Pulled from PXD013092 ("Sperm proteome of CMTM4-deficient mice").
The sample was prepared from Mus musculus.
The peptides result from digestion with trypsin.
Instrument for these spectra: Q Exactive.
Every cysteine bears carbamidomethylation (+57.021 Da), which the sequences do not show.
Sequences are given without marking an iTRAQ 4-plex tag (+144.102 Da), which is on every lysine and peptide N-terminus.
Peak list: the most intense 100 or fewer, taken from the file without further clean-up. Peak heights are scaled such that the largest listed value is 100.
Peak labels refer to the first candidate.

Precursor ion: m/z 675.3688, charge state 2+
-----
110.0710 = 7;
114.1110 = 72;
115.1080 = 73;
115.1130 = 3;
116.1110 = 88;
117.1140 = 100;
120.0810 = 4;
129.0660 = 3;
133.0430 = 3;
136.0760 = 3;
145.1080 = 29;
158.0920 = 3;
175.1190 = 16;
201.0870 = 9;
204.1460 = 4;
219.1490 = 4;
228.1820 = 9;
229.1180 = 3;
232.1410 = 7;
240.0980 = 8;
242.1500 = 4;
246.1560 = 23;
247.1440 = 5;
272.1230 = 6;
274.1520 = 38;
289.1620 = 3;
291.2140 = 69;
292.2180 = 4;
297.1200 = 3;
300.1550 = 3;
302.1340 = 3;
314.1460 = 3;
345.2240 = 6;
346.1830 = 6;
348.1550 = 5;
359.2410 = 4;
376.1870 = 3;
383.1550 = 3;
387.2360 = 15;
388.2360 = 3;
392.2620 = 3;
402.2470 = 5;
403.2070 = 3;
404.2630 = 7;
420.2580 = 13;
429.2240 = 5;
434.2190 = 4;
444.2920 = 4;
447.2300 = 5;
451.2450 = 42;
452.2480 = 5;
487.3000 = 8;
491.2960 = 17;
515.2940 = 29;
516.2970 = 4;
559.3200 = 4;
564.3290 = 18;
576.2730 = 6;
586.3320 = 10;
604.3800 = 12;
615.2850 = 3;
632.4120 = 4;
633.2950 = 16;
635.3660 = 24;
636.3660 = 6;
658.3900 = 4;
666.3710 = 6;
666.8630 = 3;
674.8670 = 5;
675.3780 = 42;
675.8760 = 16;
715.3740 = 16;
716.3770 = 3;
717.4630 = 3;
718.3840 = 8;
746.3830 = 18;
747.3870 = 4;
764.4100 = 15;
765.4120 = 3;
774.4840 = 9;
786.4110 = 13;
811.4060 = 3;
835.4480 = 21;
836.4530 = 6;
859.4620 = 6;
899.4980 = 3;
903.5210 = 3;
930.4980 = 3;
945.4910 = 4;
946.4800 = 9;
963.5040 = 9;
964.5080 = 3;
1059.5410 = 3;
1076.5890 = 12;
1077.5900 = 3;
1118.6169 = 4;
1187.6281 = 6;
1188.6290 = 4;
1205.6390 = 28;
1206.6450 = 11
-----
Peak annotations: 117.1140 = reporter, 116.1110 = reporter, 115.1080 = reporter, 114.1110 = reporter, 291.2140 = y1, 451.2450 = y2, 274.1520 = b1, 145.1080 = intact tag, 515.2940 = b3, 635.3660 = y4, 246.1560 = a1, 835.4480 = y6, 564.3290 = y3, 715.3740 = b5, 387.2360 = b2, 764.4100 = y5, 786.4110 = b6, 1076.5890 = y8, 586.3320 = b4, 963.5040 = y7, 946.4800 = y7-NH3, 201.0870 = int AE, 487.3000 = a3, 636.3660 = y4 13C, 836.4530 = y6 13C, 666.3710 = parent-H2O++, 272.1230 = int AEA, 452.2480 = y2 13C, 242.1500 = int LQ, 292.2180 = y1 13C, 516.2970 = b3 13C, 945.4910 = y7-H2O, 434.2190 = y2-NH3, 359.2410 = a2, 765.4120 = y5 13C, 666.8630 = parent-NH3++, 1077.5900 = y8 13C, 716.3770 = b5 13C, 133.0430 = imm. C(cam), 964.5080 = y7 13C, 899.4980 = b7, 388.2360 = b2 13C, 115.1130 = reporter
Possible peptides:
- ELQAEALCK (99%)
Modified residues: only the fixed ones
Elemental formula: C52[13C]6H100N14[15N]2O18S
Monoisotopic mass: 1348.7264 Da
Precursor error: -2.5 ppm
Share of listed intensity explained: 67%
Protein's organism: Mus musculus
Measured neutral mass: 1348.723 Da
Residues whose order the peaks leave open: none